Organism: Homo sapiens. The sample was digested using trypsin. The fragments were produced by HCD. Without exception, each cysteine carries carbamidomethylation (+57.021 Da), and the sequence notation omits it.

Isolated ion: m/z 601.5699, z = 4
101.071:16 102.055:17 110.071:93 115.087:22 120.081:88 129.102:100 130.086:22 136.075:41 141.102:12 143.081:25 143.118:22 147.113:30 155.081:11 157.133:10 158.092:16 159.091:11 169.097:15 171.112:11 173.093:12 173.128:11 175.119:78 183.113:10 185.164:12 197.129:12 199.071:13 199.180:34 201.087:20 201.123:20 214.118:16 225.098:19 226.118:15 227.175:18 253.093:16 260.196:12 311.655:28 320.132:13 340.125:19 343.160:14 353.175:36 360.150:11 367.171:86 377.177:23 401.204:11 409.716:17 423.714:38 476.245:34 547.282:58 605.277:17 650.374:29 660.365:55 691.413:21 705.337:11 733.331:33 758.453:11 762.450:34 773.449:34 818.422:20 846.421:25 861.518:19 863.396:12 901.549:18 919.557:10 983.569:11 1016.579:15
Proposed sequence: [Gln->pyro-Glu]-QAHREQLFAVSHDKLLAVSDR
Est. probability: 99%
Also possible: none close
Modifications: cyclisation to pyroglutamate on the N-terminus; Chemical formula: C105H167N33O32; Calculated monoisotopic mass: 2402.2455 Da; Precursor error: +2.1 ppm; Precursor neutral mass: 2402.250 Da; Order not shown by the fragments: Q1-H3, R4-E5, F8-H12, A17-V18, S19-D20
Identified fragments: 175.119: y1+, 377.177: y3+, 547.282: y5+, 660.365: y6+, 773.449: y7+, 901.549: y8+, 1016.579: y9+, 320.132: b3+, 605.277: b5+, 733.331: b6+, 367.171: b6++, 846.421: b7+, 423.714: b7++, 158.092: y1-NH3+, 360.150: y3-NH3+, 155.081: a2+, 705.337: a6+, 818.422: a7+, 143.118: int AV-CO, 171.112: int AV, 199.180: int LL-CO, 225.098: int SH, 227.175: int LL, 253.093: int HD, 340.125: int SHD, 101.071: imm(Q), 102.055: imm(E), 110.071: imm(H), 120.081: imm(F)